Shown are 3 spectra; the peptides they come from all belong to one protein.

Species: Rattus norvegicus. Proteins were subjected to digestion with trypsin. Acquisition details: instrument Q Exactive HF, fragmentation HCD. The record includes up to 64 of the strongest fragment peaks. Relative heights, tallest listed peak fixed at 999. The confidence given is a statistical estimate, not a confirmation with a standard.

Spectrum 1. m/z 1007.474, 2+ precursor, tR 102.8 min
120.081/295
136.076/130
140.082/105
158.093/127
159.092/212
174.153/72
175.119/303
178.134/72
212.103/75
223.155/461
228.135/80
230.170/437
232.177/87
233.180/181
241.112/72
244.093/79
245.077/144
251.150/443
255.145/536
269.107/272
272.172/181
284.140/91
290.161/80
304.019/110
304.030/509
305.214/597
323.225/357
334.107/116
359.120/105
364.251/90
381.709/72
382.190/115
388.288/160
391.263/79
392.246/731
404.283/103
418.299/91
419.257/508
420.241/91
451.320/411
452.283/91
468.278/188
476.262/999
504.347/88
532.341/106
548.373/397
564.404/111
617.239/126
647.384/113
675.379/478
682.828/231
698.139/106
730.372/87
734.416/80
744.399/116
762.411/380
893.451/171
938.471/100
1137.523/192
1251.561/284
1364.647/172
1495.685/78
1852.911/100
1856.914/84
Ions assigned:
* 392.246 = b_1
* 675.379 = b_3
* 762.411 = b_4
* 893.451 = b_5
* 1137.523 = b_7
* 1251.561 = b_8
* 1364.647 = b_9
* 1495.685 = b_10
* 744.399 = b_4-H2O
* 364.251 = a_1
* 647.384 = a_3
* 734.416 = a_4
* 334.107 = int. SMD
* 359.120 = int. DEN
* 382.190 = int. LMH
* 617.239 = int. PWSMD
* 136.076 = Y immonium
* 159.092 = W immonium
* 305.214 = intact tag
Candidates:
- (+304.21)-SPWSMDENLMHISY	99%

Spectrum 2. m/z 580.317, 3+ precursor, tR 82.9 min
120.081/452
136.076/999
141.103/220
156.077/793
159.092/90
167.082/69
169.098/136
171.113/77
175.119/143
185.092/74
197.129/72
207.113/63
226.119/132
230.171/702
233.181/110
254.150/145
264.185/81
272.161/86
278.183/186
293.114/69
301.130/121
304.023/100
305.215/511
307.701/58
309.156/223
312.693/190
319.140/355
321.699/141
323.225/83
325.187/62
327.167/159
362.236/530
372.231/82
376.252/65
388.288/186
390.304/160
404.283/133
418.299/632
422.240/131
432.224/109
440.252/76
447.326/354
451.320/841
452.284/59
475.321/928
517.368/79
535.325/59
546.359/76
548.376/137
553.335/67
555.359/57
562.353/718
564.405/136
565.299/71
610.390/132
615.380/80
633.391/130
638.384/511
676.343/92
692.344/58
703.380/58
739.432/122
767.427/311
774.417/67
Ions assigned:
* 156.077 = y_1
* 319.140 = y_2
* 432.224 = y_3
* 703.380 = y_6
* 774.417 = y_7
* 362.236 = b_1
* 475.321 = b_2
* 638.384 = b_3
* 767.427 = b_4
* 301.130 = y_2-H2O
* 447.326 = a_2
* 610.390 = a_3
* 739.432 = a_4
* 226.119 = int. PAG
* 254.150 = int. GTI-H2O
* 272.161 = int. GTI
* 327.167 = int. TPAG
* 440.252 = int. PAGTI
* 553.335 = int. PAGTIL
* 136.076 = Y immonium
* 305.215 = intact tag
Candidates:
- (+304.21)-GIYETPAGTILYH	99%

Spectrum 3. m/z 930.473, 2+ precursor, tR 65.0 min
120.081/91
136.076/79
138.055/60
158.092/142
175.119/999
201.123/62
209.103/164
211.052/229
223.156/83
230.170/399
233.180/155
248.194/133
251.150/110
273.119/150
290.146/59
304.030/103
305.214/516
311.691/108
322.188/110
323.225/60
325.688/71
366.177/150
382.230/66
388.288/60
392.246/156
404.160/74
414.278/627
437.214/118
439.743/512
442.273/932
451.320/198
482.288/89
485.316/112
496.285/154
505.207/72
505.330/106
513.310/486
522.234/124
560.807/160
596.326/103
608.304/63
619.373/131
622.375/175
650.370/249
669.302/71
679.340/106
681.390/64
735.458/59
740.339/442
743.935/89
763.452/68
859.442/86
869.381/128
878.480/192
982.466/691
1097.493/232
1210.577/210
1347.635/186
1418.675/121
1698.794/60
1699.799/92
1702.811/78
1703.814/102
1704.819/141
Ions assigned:
* 175.119 = y_1
* 290.146 = y_2
* 522.234 = y_4
* 669.302 = y_5
* 740.339 = y_6
* 869.381 = y_7
* 982.466 = y_8
* 1097.493 = y_9
* 1210.577 = y_10
* 1347.635 = y_11
* 1418.675 = y_12
* 442.273 = b_1
* 513.310 = b_2
* 650.370 = b_3
* 763.452 = b_4
* 878.480 = b_5
* 496.285 = b_6++
* 560.807 = b_7++
* 596.326 = b_8++
* 158.092 = y_1-NH3
* 273.119 = y_2-NH3
* 404.160 = y_3-NH3
* 505.207 = y_4-NH3
* 414.278 = a_1
* 485.316 = a_2
* 622.375 = a_3
* 735.458 = a_4
* 209.103 = int. AH
* 223.156 = int. HL-CO
* 251.150 = int. HL
* 322.188 = int. AHL
* 366.177 = int. HLD
* 437.214 = int. AHLD
* 120.081 = F immonium
* 305.214 = intact tag
Candidates:
- (+304.21)-HAHLDIEAFTMDR	99%

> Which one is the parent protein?
Argininosuccinate synthase (Ass1, P09034).

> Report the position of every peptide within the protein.
SPWSMDENLMHISY (177-190), GIYETPAGTILYH (280-292), HAHLDIEAFTMDR (292-304).

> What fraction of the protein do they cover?
9% (39 of 412 residues).